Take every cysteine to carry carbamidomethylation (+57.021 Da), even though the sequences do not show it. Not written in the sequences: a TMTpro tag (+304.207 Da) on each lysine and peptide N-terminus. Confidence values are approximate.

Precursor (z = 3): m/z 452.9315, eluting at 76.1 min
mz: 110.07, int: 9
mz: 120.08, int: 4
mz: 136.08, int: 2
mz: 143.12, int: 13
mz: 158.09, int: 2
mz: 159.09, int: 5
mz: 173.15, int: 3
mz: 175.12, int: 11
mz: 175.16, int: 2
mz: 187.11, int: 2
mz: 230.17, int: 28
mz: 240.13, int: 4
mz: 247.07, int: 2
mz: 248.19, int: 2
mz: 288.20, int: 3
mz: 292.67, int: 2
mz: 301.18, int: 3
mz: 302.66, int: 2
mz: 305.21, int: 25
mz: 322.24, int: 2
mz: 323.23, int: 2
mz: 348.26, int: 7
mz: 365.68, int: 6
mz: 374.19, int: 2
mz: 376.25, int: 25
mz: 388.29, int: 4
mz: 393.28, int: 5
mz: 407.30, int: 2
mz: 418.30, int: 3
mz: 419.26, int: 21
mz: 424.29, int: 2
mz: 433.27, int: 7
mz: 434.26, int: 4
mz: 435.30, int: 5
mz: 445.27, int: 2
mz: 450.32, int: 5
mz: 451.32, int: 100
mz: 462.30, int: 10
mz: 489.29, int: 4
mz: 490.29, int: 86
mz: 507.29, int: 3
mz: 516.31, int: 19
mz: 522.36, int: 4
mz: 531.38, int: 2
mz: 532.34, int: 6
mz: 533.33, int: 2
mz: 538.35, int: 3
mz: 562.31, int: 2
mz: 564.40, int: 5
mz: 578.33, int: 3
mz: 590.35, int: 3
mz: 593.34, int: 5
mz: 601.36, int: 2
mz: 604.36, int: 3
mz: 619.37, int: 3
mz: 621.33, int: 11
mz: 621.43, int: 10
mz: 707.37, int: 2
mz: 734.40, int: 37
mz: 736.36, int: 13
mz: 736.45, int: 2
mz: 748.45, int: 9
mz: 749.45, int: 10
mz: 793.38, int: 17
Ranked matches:
1. ANMDGLK - 0.99
Modified residues: only the fixed ones
Chemical formula: C46[13C]14H103N11[15N]4O17S
Calculated mass: 1355.7728 Da
Explained intensity: 53%
Species: Homo sapiens
Precursor neutral mass: 1355.773 Da
Order not shown by the fragments: none
Ion assignments: 247.07 MD internal | 305.21 tag ion | 348.26 a1 | 376.25 b1 | 451.32 y1 | 462.30 a2 | 490.29 b2 | 564.40 y2 | 593.34 a3 | 621.33 b3 | 621.43 y3 | 736.36 b4 | 736.45 y4 | 793.38 b5

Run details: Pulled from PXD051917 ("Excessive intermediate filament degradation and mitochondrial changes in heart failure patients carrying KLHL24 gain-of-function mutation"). The biological material was derived from Homo sapiens. Proteins were proteolysed with trypsin. Tandem mass spectra were obtained on Orbitrap Exploris 480 by means of HCD fragmentation.